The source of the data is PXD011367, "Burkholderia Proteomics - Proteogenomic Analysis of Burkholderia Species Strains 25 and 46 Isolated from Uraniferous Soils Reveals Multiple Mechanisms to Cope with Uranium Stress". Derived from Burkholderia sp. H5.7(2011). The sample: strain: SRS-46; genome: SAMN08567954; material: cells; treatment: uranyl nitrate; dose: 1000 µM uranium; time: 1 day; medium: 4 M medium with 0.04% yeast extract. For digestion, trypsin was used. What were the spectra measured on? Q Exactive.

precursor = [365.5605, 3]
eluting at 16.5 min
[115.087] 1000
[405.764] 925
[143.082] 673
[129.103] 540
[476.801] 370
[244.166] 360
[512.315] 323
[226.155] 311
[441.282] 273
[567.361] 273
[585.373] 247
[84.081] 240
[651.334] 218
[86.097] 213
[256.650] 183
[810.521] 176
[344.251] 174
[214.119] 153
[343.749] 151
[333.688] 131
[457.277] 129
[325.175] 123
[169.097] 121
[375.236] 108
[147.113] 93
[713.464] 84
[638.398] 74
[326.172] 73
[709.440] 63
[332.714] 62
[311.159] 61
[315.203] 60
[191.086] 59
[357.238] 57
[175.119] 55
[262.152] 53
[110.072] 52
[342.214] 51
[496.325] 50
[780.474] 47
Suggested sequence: AAAPAKKAAAPK, probable
Chemical formula: C49H87N15O13
Precursor error: -1.0 ppm
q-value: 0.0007
Order taken from the database: P4-A5
Fragment matches:
imm. K-NH3: 84.081
a2: 115.087
y1-H2O: 129.103
b2: 143.082
y1: 147.113
int(AP): 169.097
b3: 214.119
y2-H2O: 226.155
y2: 244.166
y3: 315.203
int(KAAA): 342.214
y7 2+: 357.238
y9 2+: 441.282
y5: 457.277
y10 2+: 476.801
int(PAKKA): 496.325
y11 2+: 512.315
int(PAKKAA): 567.361
y6: 585.373
b7: 638.398
b8: 709.440
y7: 713.464
b9: 780.474